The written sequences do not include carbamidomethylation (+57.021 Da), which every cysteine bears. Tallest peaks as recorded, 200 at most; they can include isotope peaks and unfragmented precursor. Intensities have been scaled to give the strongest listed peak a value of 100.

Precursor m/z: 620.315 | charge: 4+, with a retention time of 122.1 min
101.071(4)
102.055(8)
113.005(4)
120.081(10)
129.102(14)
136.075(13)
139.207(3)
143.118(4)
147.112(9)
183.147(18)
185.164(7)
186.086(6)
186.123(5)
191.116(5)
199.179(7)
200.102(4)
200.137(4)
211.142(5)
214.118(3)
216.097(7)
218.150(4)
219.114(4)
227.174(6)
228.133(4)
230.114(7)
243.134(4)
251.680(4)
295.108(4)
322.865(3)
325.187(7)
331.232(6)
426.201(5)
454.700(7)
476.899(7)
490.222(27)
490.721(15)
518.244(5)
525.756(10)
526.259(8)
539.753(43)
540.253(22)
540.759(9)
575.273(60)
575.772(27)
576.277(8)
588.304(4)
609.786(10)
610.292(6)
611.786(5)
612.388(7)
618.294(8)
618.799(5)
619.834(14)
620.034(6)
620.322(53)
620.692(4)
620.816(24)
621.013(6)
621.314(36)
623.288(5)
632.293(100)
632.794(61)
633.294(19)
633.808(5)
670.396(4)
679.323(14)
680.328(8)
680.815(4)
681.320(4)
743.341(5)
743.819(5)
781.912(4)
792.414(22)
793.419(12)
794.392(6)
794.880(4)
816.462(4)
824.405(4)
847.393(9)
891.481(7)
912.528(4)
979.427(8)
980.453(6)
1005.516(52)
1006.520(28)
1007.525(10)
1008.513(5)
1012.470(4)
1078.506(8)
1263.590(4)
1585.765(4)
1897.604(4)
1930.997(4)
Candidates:
1) DLHSGHFGGAVANPINVLCGMIAK, 99%
Explained intensity: 64%
Cleavages seen: 14 of 23
Order taken from the database: D1-G8, C19-M21
Annotation: immonium F 120.08 | y(1)-H2O 129.10 | y(1) 147.11 | internal PI-CO 183.15 | internal AN 186.09 | internal NV-CO 186.12 | y(2)-H2O 200.14 | internal PI 211.14 | internal NV 214.12 | y(2) 218.15 | internal IN 228.13 | internal NPI 325.19 | y(3) 331.23 | b(8)++ 426.20 | b(9)++ 454.70 | b(10)++ 490.22 | b(10)++ isotope 490.72 | b(11)++ 539.75 | b(11)++ isotope 540.25 | b(11)++ 2nd isotope 540.76 | b(12)++ 575.27 | b(12)++ isotope 575.77 | b(12)++ 2nd isotope 576.28 | b(13)-H2O++ 623.29 | b(13)++ 632.29 | b(13)++ isotope 632.79 | b(13)++ 2nd isotope 633.29 | y(6) 679.32 | y(6) isotope 680.33 | b(14)++ 680.82 | b(14)++ isotope 681.32 | y(7) 792.41 | y(7) isotope 793.42 | b(16)++ 794.39 | y(8) 891.48 | b(10) 979.43 | y(9) 1005.52 | y(9) isotope 1006.52 | y(9) 2nd isotope 1007.53 | b(11) 1078.51 | b(13) 1263.59

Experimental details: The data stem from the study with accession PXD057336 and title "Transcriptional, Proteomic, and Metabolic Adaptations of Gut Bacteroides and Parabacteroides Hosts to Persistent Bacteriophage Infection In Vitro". Pellets and lyophilized supernatants were lysed in SDS/TEAB, reduced with DTT, alkylated with IAA and trypsin-digested on S-Trap columns. 1D nanoLC-MS/MS ran on a 75 cm C18 column with a 140 min gradient on an Orbitrap Exploris 480, top-15 DDA. The digesting enzyme was trypsin. Precursors were fragmented using HCD; instrument: Orbitrap Exploris 480.